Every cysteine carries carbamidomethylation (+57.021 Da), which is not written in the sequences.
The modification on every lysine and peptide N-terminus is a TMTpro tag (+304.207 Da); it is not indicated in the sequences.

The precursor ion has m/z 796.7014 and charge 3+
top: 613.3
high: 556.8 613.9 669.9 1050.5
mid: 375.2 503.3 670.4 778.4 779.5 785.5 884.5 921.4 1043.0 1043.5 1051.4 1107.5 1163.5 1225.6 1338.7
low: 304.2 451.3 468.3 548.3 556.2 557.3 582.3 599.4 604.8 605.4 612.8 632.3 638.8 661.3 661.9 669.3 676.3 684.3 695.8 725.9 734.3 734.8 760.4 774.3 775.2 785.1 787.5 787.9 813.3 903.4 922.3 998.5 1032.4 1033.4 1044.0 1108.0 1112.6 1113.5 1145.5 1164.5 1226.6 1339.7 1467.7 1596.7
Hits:
1) YSEEANNLIEECEQAER, probability 99%
Observed mass: 2387.082 Da
Fragment matches:
613.3 b8++
1050.5 y8
556.8 b7++
669.9 b9++
1163.5 y9
1043.0 b15++
921.4 y7
1051.4 y8 M+1
1338.7 b9
1225.6 b8
779.5 y13-H2O++
503.3 y4
785.5 a4
375.2 y3
884.5 b5
1107.5 b16++
1032.4 y8-H2O
1112.6 b7
604.8 b8-H2O++ or b8-NH3++
632.3 y5
1339.7 b9 M+1
1164.5 y9 M+1
813.3 b4
998.5 b6 or b14-H2O++
1226.6 b8 M+1
734.3 b10++
304.2 y2
582.3 y9++
468.3 b1
922.3 y7 M+1
684.3 b3
903.4 y7-H2O
774.3 y6-H2O
695.8 y11++
1467.7 b10
638.8 y10++
1113.5 b7 M+1
1596.7 b11
1145.5 y9-H2O

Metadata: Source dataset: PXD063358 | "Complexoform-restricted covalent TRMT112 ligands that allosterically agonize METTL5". Sample source (organism): Homo sapiens. Conditions of this sample: strain: Ramos; material: cells; extract: streptavidin enrichment of probe-labelled proteins (protein-directed ABPP); method: TMT multiplex, MS3, Orbitrap; multiplexed conditions: DMSO or competitors FWG-1A, FWG-1B, FWG-2A, FWG-2B (50 µM, 3 h) followed by alkyne probes FWG-3A, FWG-3B, FWG-4A, FWG-4B (10 µM, 1 h); fraction: 03. Peptides were generated by digestion with trypsin. The fragments were produced by CID. Low-resolution MS/MS; allow 0.5 m/z on fragment masses.